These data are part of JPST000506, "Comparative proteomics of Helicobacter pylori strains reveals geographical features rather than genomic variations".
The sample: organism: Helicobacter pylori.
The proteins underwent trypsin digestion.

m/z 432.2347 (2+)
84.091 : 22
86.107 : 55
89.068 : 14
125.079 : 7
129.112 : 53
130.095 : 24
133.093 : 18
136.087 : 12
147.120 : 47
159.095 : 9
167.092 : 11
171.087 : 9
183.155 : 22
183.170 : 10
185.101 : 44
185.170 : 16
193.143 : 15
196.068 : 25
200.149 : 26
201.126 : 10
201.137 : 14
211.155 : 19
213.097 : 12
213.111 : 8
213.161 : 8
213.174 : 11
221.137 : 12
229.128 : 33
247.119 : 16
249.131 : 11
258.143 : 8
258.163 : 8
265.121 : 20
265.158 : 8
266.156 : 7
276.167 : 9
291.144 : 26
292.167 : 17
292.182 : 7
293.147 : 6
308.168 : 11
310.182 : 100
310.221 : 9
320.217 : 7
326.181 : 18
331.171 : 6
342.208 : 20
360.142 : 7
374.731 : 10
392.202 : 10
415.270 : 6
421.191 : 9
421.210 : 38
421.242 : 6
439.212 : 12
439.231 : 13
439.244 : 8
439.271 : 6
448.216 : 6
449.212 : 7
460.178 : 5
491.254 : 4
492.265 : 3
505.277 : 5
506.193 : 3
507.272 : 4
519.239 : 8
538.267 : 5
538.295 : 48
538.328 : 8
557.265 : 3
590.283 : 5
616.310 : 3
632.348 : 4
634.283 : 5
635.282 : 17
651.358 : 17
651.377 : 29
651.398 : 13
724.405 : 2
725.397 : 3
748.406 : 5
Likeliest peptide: DPLVEYK
Estimated probability: 0.95
Lower-ranked matches: none found
Modifications: none
Theoretical neutral mass: 862.4436 Da
Mass error: +13.0 ppm
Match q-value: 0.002
Source protein: Protein translocase subunit SecA (secA, O25475)
Peak annotations:
310.18,y2
538.30,y4
421.21,y3-H2O
651.38,y5
292.17,y2-H2O
439.21,y3
293.15,y2-NH3